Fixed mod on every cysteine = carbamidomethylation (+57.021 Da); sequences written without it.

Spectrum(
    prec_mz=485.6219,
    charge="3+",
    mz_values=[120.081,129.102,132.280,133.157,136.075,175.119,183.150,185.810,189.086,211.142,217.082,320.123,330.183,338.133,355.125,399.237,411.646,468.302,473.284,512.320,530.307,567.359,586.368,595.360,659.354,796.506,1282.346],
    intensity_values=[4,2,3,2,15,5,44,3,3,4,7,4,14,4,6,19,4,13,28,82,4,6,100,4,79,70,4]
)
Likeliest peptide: RLELM[+15.9949]PILGQLR
Posterior probability: 0.99
Molecular formula: C64H115N19O17S
Theoretical neutral mass: 1453.8439 Da
Mass error: -0.0 ppm
Intensity explained: 84%
Backbone bonds with an ion: 6 of 11
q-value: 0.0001
Residues the ladder does not order: R1-E3, P6-I7, G9-L11
Identified fragments: 175.119 = y1, 473.284 = y4, 586.368 = y5, 796.506 = y7, 399.237 = b3, 512.320 = b4, 659.354 = b5, 330.183 = b5 2+, 595.360 = b5-CH4SO, 183.150 = internal PI-CO, 211.142 = internal PI

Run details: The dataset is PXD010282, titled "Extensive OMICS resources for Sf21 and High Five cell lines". Species in the dataset: Spodoptera frugiperda and Trichoplusia ni. Proteins were proteolysed with trypsin. These are deconvoluted peaks, so an ion of higher charge, the precursor included, can appear at its 1+ m/z.